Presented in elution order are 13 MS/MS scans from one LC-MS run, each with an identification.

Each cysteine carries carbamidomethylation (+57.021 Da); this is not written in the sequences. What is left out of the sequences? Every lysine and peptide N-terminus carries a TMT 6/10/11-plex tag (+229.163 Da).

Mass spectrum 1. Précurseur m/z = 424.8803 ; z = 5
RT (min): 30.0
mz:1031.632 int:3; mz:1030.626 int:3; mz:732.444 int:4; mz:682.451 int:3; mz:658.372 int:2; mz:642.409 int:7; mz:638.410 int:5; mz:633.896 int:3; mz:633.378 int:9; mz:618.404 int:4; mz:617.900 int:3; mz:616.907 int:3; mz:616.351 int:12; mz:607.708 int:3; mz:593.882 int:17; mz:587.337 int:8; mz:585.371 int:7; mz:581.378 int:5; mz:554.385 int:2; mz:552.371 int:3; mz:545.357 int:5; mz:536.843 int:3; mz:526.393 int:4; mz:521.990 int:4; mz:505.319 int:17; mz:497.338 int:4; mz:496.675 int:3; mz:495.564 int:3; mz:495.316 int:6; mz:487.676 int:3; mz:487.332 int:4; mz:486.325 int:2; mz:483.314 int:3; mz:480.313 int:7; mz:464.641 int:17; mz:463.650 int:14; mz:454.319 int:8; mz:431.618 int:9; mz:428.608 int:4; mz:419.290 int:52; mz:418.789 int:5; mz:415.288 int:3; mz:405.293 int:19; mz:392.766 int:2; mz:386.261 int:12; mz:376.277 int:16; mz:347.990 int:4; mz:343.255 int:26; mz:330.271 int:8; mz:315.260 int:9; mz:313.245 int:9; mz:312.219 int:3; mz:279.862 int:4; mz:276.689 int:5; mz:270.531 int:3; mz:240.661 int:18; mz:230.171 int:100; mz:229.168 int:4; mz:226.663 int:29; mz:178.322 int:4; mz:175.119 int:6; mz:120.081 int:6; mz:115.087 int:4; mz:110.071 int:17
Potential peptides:
1. LHKPPKVQEK (confidence 99%)
Modified residues: only the fixed ones | Elemental formula: C87[13C]16H174N20[15N]4O22 | Backbone bonds with an ion: 9 of 9
Peaks accounted for: 230.171 [cleaved tag]; 419.290 [b3++]; 343.255 [b1]; 240.661 [b2++]; 505.319 [y2]; 593.882 [y6++]; 110.071 [Imm-H]; 376.277 [y1]; 463.650 [b6+++]; 616.351 [y3-NH3]; 633.378 [y3]; 315.260 [a1]; 585.371 [y6-NH3++]; 642.409 [y7++]; 480.313 [b2]; 545.357 [y5++]; 732.444 [y4]; 279.862 [b3+++]; 428.608 [y7+++]; 496.675 [b7+++]; 552.371 [internal KPP]; 682.451 [internal PKVQ]; 633.896 [y7-NH3++]; 536.843 [y5-NH3++]; 554.385 [internal PKV]

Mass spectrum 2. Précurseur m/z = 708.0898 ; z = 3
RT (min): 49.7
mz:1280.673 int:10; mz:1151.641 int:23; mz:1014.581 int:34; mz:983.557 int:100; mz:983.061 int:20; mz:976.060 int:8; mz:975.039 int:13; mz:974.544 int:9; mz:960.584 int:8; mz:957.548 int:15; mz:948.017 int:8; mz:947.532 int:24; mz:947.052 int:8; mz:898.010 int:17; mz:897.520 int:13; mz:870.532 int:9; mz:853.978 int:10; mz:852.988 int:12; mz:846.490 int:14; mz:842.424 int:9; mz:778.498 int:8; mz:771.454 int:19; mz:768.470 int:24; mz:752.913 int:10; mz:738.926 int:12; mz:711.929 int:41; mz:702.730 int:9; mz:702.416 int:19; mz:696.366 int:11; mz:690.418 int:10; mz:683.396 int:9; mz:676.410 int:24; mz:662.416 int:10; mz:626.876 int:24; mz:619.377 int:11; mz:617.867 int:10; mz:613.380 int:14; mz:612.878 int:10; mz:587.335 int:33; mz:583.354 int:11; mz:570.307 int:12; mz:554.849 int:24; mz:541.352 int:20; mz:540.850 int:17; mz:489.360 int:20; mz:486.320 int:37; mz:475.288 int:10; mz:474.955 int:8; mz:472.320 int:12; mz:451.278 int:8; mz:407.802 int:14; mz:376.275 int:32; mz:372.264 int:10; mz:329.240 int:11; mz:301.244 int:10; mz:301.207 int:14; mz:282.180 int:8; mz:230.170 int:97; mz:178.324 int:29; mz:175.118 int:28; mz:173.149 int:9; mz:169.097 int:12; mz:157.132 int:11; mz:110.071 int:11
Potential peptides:
1. VGKVEHGSVALPAIMR (confidence 99%)
Modified residues: only the fixed ones | Elemental formula: C89[13C]8H166N24[15N]2O24S | Backbone bonds with an ion: 11 of 15
Peaks accounted for: 230.170 [cleaved tag]; 711.929 [b10++]; 486.320 [b5++]; 1014.581 [y10]; 587.335 [y5]; 175.118 [y1]; 768.470 [b11++]; 554.849 [b6++]; 626.876 [b8++]; 676.410 [b9++]; 1151.641 [y11]; 771.454 [y7]; 702.416 [precursor-NH3+++]; 957.548 [y9]; 897.520 [y15++]; 169.097 [internal PA]; 570.307 [y5-NH3]; 329.240 [b1]; 110.071 [Imm-H]; 583.354 [b7++]; 301.244 [a1]; 1280.673 [y12]; 617.867 [b8-H2O++]; 372.264 [b3++]; 870.532 [y8]; 683.396 [y6-NH3]; 282.180 [internal ALP]

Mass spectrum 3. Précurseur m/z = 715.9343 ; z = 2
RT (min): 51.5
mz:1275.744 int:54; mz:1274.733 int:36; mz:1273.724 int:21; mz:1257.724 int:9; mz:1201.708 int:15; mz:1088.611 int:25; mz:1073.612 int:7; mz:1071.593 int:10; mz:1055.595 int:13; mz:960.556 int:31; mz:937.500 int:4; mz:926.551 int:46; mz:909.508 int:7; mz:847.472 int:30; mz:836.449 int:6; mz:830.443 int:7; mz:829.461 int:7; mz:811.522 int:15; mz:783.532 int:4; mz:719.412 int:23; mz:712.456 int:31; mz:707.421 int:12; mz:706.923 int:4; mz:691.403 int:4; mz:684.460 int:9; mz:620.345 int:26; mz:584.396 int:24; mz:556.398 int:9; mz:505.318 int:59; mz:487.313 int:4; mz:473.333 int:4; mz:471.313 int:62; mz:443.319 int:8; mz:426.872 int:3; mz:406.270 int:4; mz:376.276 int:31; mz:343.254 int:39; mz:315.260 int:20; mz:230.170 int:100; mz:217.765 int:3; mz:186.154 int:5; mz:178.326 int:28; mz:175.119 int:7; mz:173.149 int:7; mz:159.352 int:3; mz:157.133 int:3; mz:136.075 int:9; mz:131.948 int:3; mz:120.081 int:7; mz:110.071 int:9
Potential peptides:
1. LQIQVDEK (confidence 99%)
Modified residues: only the fixed ones | Elemental formula: C58[13C]8H113N13[15N]2O19 | Backbone bonds with an ion: 7 of 7
Peaks accounted for: 230.170 [cleaved tag]; 471.313 [b2]; 505.318 [y2]; 926.551 [b6]; 343.254 [b1]; 712.456 [b4]; 960.556 [y6]; 376.276 [y1]; 847.472 [y5]; 620.345 [y3]; 1088.611 [y7]; 584.396 [b3]; 719.412 [y4]; 315.260 [a1]; 811.522 [b5]; 1055.595 [b7]; 707.421 [precursor-NH3++]; 1071.593 [y7-NH3]; 684.460 [a4]; 556.398 [a3]; 443.319 [a2]; 829.461 [y5-H2O]; 830.443 [y5-NH3]; 706.923 [precursor-H2O++]; 783.532 [a5]; 487.313 [y2-H2O]

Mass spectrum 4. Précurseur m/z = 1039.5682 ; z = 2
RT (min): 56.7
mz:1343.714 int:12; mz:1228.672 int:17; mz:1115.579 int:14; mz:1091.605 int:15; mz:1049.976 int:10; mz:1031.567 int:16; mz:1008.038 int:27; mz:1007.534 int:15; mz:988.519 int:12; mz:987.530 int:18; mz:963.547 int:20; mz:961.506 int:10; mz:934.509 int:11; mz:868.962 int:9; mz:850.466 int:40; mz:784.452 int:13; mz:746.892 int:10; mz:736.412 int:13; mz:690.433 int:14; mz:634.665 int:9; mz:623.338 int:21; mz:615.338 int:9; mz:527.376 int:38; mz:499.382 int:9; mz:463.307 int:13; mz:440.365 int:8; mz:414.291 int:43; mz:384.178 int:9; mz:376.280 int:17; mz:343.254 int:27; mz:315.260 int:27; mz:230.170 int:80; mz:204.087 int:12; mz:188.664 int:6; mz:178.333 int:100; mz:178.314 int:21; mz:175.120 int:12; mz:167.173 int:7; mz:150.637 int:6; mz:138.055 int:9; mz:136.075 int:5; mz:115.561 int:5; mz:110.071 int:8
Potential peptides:
1. IALYCHQLNICSK (confidence 99%)
Modified residues: only the fixed ones | Elemental formula: C86[13C]8H154N22[15N]2O24S2 | Backbone bonds with an ion: 12 of 12
Peaks accounted for: 230.170 [cleaved tag]; 414.291 [b2]; 850.466 [b5]; 527.376 [b3]; 315.260 [a1]; 343.254 [b1]; 623.338 [y3]; 963.547 [y6]; 987.530 [b6]; 376.280 [y1]; 1228.672 [b8]; 1091.605 [y7]; 1115.579 [b7]; 690.433 [b4]; 463.307 [y2]; 736.412 [y4]; 499.382 [a3]; 110.071 [Imm-H]; 136.075 [Imm-Y]

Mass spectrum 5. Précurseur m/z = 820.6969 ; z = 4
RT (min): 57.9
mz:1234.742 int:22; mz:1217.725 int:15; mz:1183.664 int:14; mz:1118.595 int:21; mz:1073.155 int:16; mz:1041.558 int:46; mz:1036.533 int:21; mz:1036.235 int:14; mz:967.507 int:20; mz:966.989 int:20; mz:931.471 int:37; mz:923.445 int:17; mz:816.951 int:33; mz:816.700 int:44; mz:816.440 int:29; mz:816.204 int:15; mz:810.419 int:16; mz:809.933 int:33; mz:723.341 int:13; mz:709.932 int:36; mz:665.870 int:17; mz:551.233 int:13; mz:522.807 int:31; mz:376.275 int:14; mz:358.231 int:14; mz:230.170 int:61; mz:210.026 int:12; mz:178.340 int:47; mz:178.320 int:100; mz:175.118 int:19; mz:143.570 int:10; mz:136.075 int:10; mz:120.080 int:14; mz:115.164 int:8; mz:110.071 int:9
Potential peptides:
1. VLFRPSDTANSSNQDALSSNTSLKLR (confidence 90%)
Modified residues: only the fixed ones | Elemental formula: C134[13C]8H237N39[15N]2O47 | Backbone bonds with an ion: 7 of 25
Peaks accounted for: 230.170 [cleaved tag]; 931.471 [b15++]; 709.932 [y11++]; 809.933 [b13++]; 522.807 [b7++]; 816.440 [precursor-NH3++++]; 1234.742 [y9]; 1118.595 [y19++]; 966.989 [b16++]; 175.118 [y1]; 665.870 [b10++]; 816.204 [precursor-H2O++++]; 1217.725 [y9-NH3]; 120.080 [Imm-F]

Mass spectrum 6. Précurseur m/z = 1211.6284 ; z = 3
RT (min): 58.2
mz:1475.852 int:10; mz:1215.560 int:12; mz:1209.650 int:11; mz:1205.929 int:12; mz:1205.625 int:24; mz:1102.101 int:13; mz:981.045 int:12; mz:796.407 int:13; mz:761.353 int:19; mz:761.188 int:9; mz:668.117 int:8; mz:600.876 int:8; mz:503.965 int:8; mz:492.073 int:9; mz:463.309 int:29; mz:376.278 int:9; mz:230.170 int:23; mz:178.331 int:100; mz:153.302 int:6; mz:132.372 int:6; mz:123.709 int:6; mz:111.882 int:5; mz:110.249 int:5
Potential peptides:
1. TGEEDKKINEELESQYQQSMDSK (confidence 90%)
Modified residues: only the fixed ones | Elemental formula: C143[13C]16H258N34[15N]4O55S | Backbone bonds with an ion: 8 of 22
Peaks accounted for: 463.309 [y2]; 1205.625 [precursor-H2O+++]; 230.170 [cleaved tag]; 761.353 [b5]; 796.407 [y5]; 1102.101 [b13++]; 981.045 [b11++]; 1209.650 [b15++]; 1475.852 [b7]; 376.278 [y1]

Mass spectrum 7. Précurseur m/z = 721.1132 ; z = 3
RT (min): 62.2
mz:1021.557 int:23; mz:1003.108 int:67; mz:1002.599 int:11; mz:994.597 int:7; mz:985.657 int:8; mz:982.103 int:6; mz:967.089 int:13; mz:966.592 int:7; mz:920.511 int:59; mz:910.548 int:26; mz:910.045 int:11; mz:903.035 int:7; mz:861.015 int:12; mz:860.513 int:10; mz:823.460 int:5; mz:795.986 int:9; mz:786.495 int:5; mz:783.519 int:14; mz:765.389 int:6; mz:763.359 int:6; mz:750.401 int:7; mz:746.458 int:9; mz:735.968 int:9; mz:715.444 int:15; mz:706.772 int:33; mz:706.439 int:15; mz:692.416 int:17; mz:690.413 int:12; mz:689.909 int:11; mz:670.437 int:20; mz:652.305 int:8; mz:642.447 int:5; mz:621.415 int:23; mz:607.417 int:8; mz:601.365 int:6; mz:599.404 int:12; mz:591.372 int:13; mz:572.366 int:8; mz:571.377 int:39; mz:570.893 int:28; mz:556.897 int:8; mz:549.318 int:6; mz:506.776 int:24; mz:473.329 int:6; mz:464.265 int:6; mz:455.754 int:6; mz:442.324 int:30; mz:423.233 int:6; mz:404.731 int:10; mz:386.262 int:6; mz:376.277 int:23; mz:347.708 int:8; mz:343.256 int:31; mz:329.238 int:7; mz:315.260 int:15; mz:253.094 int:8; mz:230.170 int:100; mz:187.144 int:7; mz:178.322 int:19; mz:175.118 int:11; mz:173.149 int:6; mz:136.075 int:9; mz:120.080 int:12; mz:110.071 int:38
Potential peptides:
1. LVEVIKTPMTSQK (confidence 99%)
Modified residues: only the fixed ones | Elemental formula: C89[13C]12H176N19[15N]3O26S | Backbone bonds with an ion: 11 of 12
Peaks accounted for: 230.170 [cleaved tag]; 920.511 [y6]; 343.256 [b1]; 442.324 [b2]; 570.893 [b6++]; 376.277 [y1]; 621.415 [b7++]; 1021.557 [y7]; 670.437 [b4]; 692.416 [y4]; 315.260 [a1]; 715.444 [precursor-NH3+++]; 783.519 [b5]; 591.372 [y3]; 861.015 [y11++ isotope]; 690.413 [y8++ isotope]; 910.045 [y12++]; 689.909 [y8++]; 860.513 [y11++]; 795.986 [y10++]; 746.458 [y9++]; 823.460 [y5]

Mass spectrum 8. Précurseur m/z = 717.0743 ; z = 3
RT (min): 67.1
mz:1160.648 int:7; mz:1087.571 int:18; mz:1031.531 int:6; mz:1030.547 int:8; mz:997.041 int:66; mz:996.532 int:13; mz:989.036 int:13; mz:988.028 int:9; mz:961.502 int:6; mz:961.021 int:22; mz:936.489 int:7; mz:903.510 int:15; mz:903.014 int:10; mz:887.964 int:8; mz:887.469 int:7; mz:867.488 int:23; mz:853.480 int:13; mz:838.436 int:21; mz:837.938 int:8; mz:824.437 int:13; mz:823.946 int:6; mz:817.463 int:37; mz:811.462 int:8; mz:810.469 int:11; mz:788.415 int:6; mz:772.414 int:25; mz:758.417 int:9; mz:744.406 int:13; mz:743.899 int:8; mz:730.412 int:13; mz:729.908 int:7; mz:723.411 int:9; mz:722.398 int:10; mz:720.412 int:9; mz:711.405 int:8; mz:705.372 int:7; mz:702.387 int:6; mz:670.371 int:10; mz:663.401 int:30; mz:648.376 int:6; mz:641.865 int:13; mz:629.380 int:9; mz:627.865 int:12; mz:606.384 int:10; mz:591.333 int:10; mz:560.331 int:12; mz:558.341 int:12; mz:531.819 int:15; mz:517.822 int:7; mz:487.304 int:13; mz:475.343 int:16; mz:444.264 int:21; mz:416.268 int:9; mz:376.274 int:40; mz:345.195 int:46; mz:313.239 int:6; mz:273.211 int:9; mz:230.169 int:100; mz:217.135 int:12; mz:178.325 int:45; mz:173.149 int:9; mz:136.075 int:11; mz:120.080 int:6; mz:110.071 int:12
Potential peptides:
1. DVFNKGYGFGMVK (confidence 99%)
Modified residues: only the fixed ones | Elemental formula: C92[13C]12H160N19[15N]3O24S | Backbone bonds with an ion: 12 of 12
Peaks accounted for: 230.169 [cleaved tag]; 345.195 [b1]; 376.274 [y1]; 663.401 [y4]; 772.414 [b10++]; 867.488 [y6]; 444.264 [b2]; 1087.571 [y8]; 475.343 [y2]; 903.510 [y12++ isotope]; 531.819 [b5++]; 853.480 [y11++]; 744.406 [b9++ isotope]; 641.865 [b7++]; 560.331 [b6++]; 136.075 [Imm-Y]; 810.469 [y5]; 670.371 [b8++]; 606.384 [y3]; 903.014 [y12++]; 591.333 [b3]; 416.268 [a2]; 837.938 [b11++]; 1030.547 [y7]; 711.405 [precursor-NH3+++]; 743.899 [b9++]; 887.964 [b12++ isotope]; 705.372 [b4]; 887.469 [b12++]; 120.080 [Imm-F]

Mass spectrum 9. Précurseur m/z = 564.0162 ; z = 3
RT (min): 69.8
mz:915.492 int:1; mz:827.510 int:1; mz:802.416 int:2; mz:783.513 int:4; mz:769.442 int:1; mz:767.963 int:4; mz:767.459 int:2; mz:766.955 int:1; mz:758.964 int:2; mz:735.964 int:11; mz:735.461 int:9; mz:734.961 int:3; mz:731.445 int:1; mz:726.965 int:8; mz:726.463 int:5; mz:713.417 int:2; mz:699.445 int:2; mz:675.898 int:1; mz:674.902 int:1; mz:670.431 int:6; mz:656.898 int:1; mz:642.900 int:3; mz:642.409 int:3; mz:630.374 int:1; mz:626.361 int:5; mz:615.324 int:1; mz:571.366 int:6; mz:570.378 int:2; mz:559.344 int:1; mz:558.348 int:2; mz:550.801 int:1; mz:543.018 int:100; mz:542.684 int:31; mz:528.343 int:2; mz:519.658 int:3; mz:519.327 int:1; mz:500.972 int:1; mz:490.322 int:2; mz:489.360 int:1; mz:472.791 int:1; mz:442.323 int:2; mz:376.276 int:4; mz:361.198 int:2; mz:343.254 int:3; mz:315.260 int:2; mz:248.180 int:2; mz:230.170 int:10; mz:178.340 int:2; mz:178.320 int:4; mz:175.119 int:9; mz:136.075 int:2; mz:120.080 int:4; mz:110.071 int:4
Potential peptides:
1. IVEVLLM[Oxidation]KDR (confidence 90%)
Modified residues: oxidation on M7 | Elemental formula: C70[13C]8H138N16[15N]2O20S | Backbone bonds with an ion: 6 of 9
Peaks accounted for: 542.684 [precursor-CH4SO+++]; 230.170 [cleaved tag]; 175.119 [y1]; 571.366 [b3]; 670.431 [b4]; 783.513 [b5]; 343.254 [b1]; 442.323 [b2]; 315.260 [a1]; 630.374 [y3-NH3]

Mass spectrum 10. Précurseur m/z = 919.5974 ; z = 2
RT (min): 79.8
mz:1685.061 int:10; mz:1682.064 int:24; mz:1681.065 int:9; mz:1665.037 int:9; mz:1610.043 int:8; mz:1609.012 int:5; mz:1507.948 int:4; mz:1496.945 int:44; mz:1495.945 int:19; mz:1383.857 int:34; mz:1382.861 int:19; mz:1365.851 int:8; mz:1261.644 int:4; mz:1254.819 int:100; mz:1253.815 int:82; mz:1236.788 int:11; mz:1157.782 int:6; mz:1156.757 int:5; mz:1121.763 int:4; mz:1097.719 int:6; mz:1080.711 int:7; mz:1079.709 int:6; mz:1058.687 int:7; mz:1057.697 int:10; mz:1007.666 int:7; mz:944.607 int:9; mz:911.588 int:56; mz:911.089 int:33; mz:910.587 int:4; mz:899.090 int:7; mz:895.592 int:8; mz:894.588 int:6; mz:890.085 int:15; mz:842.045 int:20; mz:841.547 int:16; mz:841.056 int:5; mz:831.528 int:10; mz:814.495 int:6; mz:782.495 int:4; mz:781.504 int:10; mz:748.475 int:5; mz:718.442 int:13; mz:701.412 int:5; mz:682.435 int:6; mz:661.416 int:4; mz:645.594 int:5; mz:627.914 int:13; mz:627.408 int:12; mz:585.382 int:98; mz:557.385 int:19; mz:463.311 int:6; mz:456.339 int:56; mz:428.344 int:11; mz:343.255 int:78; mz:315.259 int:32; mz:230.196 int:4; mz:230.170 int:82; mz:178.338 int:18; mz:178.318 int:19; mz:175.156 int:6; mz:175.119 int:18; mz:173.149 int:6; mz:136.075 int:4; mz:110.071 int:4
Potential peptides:
1. LLEPVLLLGKER (confidence 99%)
Modified residues: only the fixed ones | Elemental formula: C80[13C]8H154N18[15N]2O21 | Backbone bonds with an ion: 10 of 11
Peaks accounted for: 1254.819 [y9 isotope]; 585.382 [b3]; 1253.815 [y9]; 230.170 [cleaved tag]; 343.255 [b1]; 911.588 [precursor-NH3++ isotope]; 456.339 [b2]; 911.089 [precursor-NH3++]; 315.259 [a1]; 1495.945 [y11]; 557.385 [a3]; 1382.861 [y10]; 175.119 [y1]; 627.914 [y9++ isotope]; 718.442 [y4]; 627.408 [y9++]; 428.344 [a2]; 1236.788 [y9-NH3]; 831.528 [y5]; 1057.697 [y7]; 781.504 [b5]; 944.607 [y6]; 1007.666 [b7]; 894.588 [b6]; 682.435 [b4]; 814.495 [y5-NH3]; 1156.757 [y8]; 701.412 [y4-NH3]; 748.475 [y11++]; 910.587 [precursor-H2O++]; 661.416 [y3]

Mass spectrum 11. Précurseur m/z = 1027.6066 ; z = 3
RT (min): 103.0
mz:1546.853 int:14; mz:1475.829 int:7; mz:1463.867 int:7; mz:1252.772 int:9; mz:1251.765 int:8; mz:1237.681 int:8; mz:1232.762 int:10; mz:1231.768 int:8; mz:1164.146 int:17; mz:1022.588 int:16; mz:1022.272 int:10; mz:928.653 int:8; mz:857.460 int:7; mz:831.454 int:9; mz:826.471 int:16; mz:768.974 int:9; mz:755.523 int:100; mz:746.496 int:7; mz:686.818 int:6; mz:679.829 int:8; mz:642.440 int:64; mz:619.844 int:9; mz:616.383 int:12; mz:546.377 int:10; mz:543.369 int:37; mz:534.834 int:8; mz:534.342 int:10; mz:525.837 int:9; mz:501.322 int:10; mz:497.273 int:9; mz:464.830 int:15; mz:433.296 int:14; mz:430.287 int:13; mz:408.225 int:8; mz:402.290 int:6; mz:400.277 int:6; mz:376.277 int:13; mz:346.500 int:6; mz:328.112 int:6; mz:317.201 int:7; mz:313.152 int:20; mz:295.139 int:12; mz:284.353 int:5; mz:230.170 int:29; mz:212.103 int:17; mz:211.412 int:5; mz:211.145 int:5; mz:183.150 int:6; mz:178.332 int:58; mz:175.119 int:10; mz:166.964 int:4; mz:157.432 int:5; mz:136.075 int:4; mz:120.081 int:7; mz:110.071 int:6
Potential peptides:
1. SLLVIPNTLAVNAAQDSTDLVAKLR (confidence 90%)
Modified residues: only the fixed ones | Elemental formula: C131[13C]8H240N34[15N]2O41 | Backbone bonds with an ion: 8 of 24
Peaks accounted for: 755.523 [b5]; 642.440 [b4]; 543.369 [b3]; 230.170 [cleaved tag]; 313.152 [internal PNT]; 464.830 [y6++]; 430.287 [b2]; 295.139 [internal PNT-H2O]; 616.383 [y9++]; 175.119 [y1]; 1232.762 [y9 isotope]; 497.273 [internal PNTLA]; 1231.768 [y9]; 928.653 [y6]; 317.201 [b1]; 402.290 [a2]

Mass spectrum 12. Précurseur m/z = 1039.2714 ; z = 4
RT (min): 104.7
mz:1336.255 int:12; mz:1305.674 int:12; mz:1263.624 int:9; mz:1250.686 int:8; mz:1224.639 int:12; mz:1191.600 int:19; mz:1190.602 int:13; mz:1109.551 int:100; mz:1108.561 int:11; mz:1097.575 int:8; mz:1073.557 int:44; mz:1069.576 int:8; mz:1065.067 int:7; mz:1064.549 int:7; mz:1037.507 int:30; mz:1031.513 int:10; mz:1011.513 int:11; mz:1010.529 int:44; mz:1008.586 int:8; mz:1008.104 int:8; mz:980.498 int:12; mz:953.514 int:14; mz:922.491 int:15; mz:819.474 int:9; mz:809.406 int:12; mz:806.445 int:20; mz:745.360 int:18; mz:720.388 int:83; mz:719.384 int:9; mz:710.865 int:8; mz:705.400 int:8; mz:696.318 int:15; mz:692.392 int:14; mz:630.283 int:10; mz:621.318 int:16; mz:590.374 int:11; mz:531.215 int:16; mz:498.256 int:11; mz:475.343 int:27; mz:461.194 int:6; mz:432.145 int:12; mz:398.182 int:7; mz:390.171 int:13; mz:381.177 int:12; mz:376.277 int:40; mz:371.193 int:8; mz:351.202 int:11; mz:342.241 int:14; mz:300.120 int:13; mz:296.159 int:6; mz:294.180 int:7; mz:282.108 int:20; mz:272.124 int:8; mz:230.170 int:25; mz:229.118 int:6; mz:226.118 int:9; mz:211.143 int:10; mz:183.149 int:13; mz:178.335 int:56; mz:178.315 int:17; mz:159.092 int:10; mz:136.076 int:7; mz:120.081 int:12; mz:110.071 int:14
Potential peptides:
1. NYNVPYEPDSVVMAEAPPGVETDLIDVGFTDDVK (confidence 90%)
Modified residues: only the fixed ones | Elemental formula: C180[13C]8H287N39[15N]2O62S | Backbone bonds with an ion: 13 of 33
Peaks accounted for: 1109.551 [b7]; 720.388 [b4]; 1010.529 [y7]; 1073.557 [y18++]; 376.277 [y1]; 475.343 [y2]; 230.170 [cleaved tag]; 806.445 [y5]; 282.108 [internal PDS-H2O]; 621.318 [b3]; 953.514 [y6]; 692.392 [a4]; 300.120 [internal PDS]; 120.081 [Imm-F]; 1224.639 [y9]; 980.498 [b6]; 590.374 [y3]; 498.256 [internal PDSVV]; 351.202 [internal PPGV]; 705.400 [y4]; 272.124 [internal AEA]; 1064.549 [y18-H2O++]; 136.076 [Imm-Y]; 229.118 [internal VE]

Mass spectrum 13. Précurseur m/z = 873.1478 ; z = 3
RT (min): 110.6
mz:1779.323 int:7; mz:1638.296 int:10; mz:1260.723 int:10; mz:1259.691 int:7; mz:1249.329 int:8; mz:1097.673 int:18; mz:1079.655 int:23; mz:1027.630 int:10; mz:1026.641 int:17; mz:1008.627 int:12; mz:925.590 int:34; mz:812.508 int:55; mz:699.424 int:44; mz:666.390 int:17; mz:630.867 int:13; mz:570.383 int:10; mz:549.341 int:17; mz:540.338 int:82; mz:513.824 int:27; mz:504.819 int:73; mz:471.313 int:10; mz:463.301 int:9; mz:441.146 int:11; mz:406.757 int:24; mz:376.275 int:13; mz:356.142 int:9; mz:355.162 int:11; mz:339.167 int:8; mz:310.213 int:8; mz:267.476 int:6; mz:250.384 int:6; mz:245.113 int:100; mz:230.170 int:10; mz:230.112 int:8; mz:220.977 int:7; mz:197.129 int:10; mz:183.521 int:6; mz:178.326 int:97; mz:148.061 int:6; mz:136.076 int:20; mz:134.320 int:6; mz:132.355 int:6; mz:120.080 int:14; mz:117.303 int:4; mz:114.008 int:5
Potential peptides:
1. QIVEILTAYASAVGIGTTQVQPE (confidence 90%)
Modified residues: only the fixed ones | Elemental formula: C114[13C]4H194N27[15N]O38 | Backbone bonds with an ion: 9 of 22
Peaks accounted for: 245.113 [y2]; 812.508 [b5]; 699.424 [b4]; 925.590 [b6]; 136.076 [Imm-Y]; 1097.673 [b8]; 1026.641 [b7]; 1008.627 [b7-H2O]; 355.162 [y3-H2O]; 471.313 [b2]; 570.383 [b3]; 230.170 [cleaved tag]; 356.142 [y3-NH3]; 230.112 [internal TQ]; 148.061 [y1]

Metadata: The specimen is from Homo sapiens. Recorded for this sample: material: cultured cells. Digestion protease: trypsin. These are HCD spectra acquired on Orbitrap Fusion Lumos.